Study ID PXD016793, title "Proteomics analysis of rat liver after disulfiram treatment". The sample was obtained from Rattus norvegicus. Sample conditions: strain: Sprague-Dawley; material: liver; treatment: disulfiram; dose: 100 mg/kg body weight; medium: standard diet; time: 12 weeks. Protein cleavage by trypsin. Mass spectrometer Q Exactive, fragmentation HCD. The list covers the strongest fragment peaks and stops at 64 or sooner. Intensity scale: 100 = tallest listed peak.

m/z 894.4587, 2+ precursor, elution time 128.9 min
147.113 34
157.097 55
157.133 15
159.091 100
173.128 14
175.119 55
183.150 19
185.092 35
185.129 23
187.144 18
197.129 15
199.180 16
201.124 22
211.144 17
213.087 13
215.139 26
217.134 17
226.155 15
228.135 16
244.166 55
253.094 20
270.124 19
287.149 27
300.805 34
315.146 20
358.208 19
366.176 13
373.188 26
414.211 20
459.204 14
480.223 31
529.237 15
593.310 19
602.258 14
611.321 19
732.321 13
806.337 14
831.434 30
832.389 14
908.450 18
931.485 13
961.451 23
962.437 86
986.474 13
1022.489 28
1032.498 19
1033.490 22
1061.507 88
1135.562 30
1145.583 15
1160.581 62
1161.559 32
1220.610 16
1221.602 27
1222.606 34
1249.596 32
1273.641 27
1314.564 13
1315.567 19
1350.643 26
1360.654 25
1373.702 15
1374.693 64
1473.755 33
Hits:
  QWVTLVVGVNEC[+57.0215]LDR - high
Modifications: carbamidomethylation on C12 | Formula: C78H126N22O24S | Calculated mass: 1786.9036 Da | Precursor error: -0.4 ppm | Bonds covered: 8 of 14 | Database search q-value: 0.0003 | Protein: IQ motif containing GTPase activating protein 2 (Iqgap2, A0A8I6AM38) | Location: 537-551 | Taxon: Rattus norvegicus
Peaks accounted for: 159.091 -> W immonium | 1061.507 -> y(9) | 962.437 -> y(8) | 1374.693 -> y(12) | 1160.581 -> y(10) | 175.119 -> y(1) | 1473.755 -> y(13) | 1273.641 -> y(11) | 287.149 -> a(2) | 315.146 -> b(2) | 414.211 -> b(3) | 611.321 -> b(5)-17 | 806.337 -> y(6)